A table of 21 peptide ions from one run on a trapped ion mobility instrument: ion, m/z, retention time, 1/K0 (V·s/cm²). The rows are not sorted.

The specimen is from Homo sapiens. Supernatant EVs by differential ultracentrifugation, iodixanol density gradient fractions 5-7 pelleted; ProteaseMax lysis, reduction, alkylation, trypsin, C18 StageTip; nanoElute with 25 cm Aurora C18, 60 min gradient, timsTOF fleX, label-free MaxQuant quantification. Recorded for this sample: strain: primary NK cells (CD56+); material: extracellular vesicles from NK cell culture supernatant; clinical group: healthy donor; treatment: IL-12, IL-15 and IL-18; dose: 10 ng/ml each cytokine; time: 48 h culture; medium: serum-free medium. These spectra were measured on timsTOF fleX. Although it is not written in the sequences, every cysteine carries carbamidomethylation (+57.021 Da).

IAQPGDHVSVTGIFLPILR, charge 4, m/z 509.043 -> 1/K0 0.857, RT 47.3 min
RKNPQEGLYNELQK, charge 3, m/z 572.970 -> 1/K0 0.875, RT 11.4 min
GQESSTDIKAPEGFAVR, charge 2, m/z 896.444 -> 1/K0 1.130, RT 19.9 min
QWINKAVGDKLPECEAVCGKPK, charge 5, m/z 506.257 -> 1/K0 0.868, RT 18.9 min
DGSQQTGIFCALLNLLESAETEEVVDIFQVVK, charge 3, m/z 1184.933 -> 1/K0 1.273, RT 66.0 min
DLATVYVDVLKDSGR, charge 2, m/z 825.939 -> 1/K0 1.148, RT 35.9 min
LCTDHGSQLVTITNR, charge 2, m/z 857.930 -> 1/K0 1.099, RT 17.0 min
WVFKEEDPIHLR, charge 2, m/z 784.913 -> 1/K0 1.064, RT 26.7 min
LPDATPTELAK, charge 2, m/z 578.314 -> 1/K0 0.903, RT 19.3 min
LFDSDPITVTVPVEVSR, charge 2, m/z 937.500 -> 1/K0 1.191, RT 43.7 min
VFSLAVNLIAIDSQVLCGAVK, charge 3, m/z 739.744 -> 1/K0 1.015, RT 61.9 min
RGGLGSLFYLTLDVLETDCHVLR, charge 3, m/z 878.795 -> 1/K0 1.108, RT 58.2 min
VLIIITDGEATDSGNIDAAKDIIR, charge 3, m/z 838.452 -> 1/K0 1.067, RT 39.5 min
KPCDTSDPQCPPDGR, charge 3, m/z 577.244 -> 1/K0 0.870, RT 7.8 min
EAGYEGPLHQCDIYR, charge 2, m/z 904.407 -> 1/K0 1.089, RT 19.3 min
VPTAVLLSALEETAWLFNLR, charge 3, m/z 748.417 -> 1/K0 1.007, RT 65.4 min
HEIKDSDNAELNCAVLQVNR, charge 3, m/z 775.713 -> 1/K0 0.925, RT 19.8 min
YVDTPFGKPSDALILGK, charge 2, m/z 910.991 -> 1/K0 1.257, RT 33.6 min
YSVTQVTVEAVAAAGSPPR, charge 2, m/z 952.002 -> 1/K0 1.149, RT 34.4 min
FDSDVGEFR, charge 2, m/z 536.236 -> 1/K0 0.855, RT 19.9 min
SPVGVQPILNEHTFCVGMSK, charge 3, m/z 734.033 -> 1/K0 0.977, RT 32.8 min